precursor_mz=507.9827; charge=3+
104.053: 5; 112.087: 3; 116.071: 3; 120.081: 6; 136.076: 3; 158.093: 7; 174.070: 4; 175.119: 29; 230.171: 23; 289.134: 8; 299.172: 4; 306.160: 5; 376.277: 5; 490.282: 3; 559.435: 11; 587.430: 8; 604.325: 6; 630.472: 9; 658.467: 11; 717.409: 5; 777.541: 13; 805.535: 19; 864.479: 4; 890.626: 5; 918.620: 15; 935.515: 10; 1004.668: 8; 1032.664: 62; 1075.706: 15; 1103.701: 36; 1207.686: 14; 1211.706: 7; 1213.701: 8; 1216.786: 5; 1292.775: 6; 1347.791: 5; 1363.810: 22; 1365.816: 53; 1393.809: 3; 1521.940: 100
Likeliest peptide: [TMT6plex]-K[TMT6plex]AFLNAIMR
Conf.: high, 99%
Modifications: a TMT 6/10/11-plex tag on the N-terminus and a TMT 6/10/11-plex tag on K1
Molecular formula: C64[13C]8H122N16[15N]2O15S
Precursor error: -0.3 ppm
Matched intensity: 77%
Bonds covered: 8 of 8
Observed mass: 1520.926 Da
Peak identities: y1 175.12, y2 306.16, y4 490.28, y5 604.33, y6 717.41, y7 864.48, y8 935.52, b1 587.43, b2 658.47, b3 805.54, b4 918.62, b5 1032.66, b6 1103.70, b7 1216.79, y1-NH3 158.09, y2-NH3 289.13, a1 559.44, a2 630.47, a3 777.54, a4 890.63, a5 1004.67, a6 1075.71, precursor 1521.94, int LNA 299.17, imm(M) 104.05, imm(R-NH3) 112.09, imm(F) 120.08, intact tag 230.17

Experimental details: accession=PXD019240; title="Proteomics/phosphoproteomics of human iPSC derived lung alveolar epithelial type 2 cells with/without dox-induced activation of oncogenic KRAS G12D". This one is from Homo sapiens. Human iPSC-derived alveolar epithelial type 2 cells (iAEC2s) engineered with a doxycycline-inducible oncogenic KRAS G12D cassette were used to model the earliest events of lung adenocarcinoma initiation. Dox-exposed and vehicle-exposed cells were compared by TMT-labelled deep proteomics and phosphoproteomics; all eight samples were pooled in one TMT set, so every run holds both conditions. Sample details: strain: iPSC line with NKX2-1 GFP and SFTPC tdTomato reporters; material: iPSC-derived alveolar epithelial type 2 cells; genotype: doxycycline-inducible KRAS G12D in AAVS1; extract: whole proteome; tmt mix: doxycycline vs vehicle. Proteolysis was carried out with trypsin. These spectra were measured on Q Exactive HF-X. Where isotope peaks gave a fragment's charge, it was converted to its singly charged m/z.